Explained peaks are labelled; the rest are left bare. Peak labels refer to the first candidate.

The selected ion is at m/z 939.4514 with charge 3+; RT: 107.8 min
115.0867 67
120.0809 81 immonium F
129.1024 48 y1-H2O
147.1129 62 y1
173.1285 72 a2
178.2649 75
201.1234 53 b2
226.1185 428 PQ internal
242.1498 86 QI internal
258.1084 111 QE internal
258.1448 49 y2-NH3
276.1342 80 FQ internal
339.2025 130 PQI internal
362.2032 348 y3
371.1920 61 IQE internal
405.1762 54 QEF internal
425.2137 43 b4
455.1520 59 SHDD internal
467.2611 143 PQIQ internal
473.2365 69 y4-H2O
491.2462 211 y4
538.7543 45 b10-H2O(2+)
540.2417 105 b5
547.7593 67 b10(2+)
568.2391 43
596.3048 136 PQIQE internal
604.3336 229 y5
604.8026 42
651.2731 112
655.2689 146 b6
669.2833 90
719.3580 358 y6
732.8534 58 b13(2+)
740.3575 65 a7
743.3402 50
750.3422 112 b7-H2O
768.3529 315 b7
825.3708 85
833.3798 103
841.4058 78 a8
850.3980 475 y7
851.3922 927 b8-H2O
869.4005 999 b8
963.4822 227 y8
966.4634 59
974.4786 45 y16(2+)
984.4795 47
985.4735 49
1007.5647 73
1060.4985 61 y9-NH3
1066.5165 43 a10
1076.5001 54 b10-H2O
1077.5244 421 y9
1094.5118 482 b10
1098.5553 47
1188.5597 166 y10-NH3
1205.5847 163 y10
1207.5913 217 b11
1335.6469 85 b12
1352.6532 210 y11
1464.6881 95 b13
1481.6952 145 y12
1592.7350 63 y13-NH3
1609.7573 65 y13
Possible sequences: {"TVSHDDLTPQIQEFQNLMDLESQK": "near certain"}
PTMs: none
Error: -0.4 ppm
Bond coverage: 19 of 23
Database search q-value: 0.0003
Taxon: Saccharomyces cerevisiae
Neutral mass: 2815.332 Da

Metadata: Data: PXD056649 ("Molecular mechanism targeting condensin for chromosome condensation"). The sample comes from Saccharomyces cerevisiae. The sample: material: recombinant full-length Sgo1 with condensin holo-complex; treatment: BS3 crosslinking; extract: gel band, GluC then trypsin digest. Proteolysis was carried out with trypsin. The mass spectrometer was Orbitrap Fusion Lumos.